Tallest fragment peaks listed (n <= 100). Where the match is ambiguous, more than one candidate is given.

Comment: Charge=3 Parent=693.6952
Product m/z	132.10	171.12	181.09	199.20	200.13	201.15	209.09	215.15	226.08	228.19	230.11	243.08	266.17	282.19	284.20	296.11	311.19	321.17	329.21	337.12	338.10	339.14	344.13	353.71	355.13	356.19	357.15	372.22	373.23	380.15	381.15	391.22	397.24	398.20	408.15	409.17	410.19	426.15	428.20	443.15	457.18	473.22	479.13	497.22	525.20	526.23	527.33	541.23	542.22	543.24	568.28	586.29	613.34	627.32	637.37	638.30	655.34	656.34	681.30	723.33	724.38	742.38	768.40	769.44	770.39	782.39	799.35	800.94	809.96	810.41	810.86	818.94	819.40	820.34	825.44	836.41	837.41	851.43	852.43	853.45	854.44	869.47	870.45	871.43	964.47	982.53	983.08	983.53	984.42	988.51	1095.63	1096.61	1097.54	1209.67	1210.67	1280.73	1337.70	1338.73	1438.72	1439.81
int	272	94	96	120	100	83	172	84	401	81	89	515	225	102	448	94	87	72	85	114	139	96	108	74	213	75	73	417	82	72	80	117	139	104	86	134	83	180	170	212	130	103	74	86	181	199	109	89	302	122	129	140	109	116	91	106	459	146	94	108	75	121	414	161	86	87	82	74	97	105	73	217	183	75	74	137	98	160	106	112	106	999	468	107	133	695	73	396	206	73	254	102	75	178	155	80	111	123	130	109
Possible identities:
* NQEAPTTGANILTIEEIHK: confident, 99%
Mods: none
Formula: C89H147N25O32
Calculated monoisotopic mass: 2078.0644 Da
Precursor error: -0.3 ppm
Explained intensity: 53%
Source protein: 3-hydroxyacyl-[acyl-carrier-protein] dehydratase FabZ (fabZ, Q10ZA2)
Protein positions: 23-41
Protein's organism: Trichodesmium erythraeum
Neutral mass: 2078.064 Da
Fragment matches:
- 199.20: y3++
- 215.15: a2
- 226.08: b2-NH3
- 243.08: b2
- 266.17: y2-H2O
- 284.20: y2
- 321.17: b6++
- 344.13: a3
- 355.13: b3-NH3
- 356.19: b3-NH3 13C
- 372.22: b3
- 373.23: b3 13C
- 380.15: y3-NH3
- 397.24: y3
- 426.15: b4-NH3
- 443.15: b4
- 526.23: y4
- 638.30: y5-NH3
- 655.34: y5
- 742.38: b7
- 768.40: y6
- 769.44: y6 13C
- 799.35: b8
- 818.94: y15++
- 851.43: y7-H2O
- 869.47: y7
- 870.45: y7 13C
- 982.53: y8
- 983.08: y18++
- 1095.63: y9
- 1096.61: y9 13C
- 1097.54: b11
- 1209.67: y10
- 1280.73: y11
- 1337.70: y12
- 1438.72: y13
- 1439.81: y13 13C

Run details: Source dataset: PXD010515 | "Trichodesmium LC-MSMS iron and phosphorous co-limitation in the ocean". The biological material was derived from Trichodesmium erythraeum IMS101. Recorded for this sample: strain: IMS101. Proteolysis was carried out with trypsin. Acquired on Orbitrap Fusion. Fragment tolerance: 0.5 m/z.